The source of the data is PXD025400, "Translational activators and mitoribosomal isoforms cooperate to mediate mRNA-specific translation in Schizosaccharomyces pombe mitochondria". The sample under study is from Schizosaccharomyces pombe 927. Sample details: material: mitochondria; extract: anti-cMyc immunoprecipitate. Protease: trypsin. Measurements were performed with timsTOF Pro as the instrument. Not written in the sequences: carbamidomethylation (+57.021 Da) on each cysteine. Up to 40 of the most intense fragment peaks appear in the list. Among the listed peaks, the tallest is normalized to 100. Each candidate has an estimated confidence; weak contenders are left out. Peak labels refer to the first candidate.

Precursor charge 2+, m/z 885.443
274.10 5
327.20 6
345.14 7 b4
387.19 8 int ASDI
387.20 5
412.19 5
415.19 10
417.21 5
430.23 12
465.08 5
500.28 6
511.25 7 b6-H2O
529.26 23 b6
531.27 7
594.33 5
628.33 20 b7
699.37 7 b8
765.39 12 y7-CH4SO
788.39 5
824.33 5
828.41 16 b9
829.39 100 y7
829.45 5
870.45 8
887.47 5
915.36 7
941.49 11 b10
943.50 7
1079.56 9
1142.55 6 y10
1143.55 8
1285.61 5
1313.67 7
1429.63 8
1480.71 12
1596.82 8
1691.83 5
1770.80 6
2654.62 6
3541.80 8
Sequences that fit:
- AASDIAVAELPPTDPM[Oxidation]R, probability 0.90
PTMs: oxidation on M16
Molecular formula: C75H124N20O27S
Intensity explained: 53%
Bond coverage: 6 of 16
Organism: Schizosaccharomyces pombe
Measured neutral mass: 1768.871 Da
Residues the ladder does not order: A1-D4, I5-A6, P11-R17